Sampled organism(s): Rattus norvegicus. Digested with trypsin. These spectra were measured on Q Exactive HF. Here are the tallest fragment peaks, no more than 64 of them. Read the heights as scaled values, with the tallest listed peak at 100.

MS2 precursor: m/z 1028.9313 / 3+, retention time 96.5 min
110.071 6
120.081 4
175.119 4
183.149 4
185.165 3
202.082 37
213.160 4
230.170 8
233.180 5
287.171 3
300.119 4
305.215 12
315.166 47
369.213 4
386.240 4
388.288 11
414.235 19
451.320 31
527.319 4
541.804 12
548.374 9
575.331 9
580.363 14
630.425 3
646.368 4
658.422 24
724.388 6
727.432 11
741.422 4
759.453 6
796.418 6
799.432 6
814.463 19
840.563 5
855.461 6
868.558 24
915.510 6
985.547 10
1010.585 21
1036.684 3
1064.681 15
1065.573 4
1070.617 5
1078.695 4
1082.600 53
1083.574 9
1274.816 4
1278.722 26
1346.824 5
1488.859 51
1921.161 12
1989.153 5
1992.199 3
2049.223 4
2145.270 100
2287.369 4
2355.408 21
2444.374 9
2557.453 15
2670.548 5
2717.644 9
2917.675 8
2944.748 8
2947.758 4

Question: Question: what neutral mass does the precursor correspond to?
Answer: Using (m/z − 1.00728) × 3, the mass is 3083.772 Da.

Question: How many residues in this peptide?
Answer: 27 residues long.

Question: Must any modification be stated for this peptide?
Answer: Yes. To report: a TMTpro tag on K13.

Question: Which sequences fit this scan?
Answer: SNLVISDPIPGAK(tmtpro)PLPVPPELAPFVGR
Assignment confidence: 0.99

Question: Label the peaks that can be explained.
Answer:
imm F: 120.081
y1: 175.119
b2: 202.082
a3: 287.171
internal-SDP: 300.119
cleaved tag: 305.215
b3: 315.166
a4: 386.240
b4: 414.235
b5: 527.319
y10++: 541.804
y5: 575.331
y6: 646.368
internal-PGAK(tmtpro): 658.422
y7: 759.453
internal-PIPGAK(tmtpro): 868.558
y9: 985.547
y10-NH3: 1065.573
y10: 1082.600
y12: 1278.722
y14: 1488.859
y15: 1921.161
y16: 1992.199
y17: 2049.223

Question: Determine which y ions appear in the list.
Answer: y1, y5, y6, y7, y9, y10, y12, y14, y15, y16 and y17.

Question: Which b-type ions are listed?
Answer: b2, b3, b4 and b5.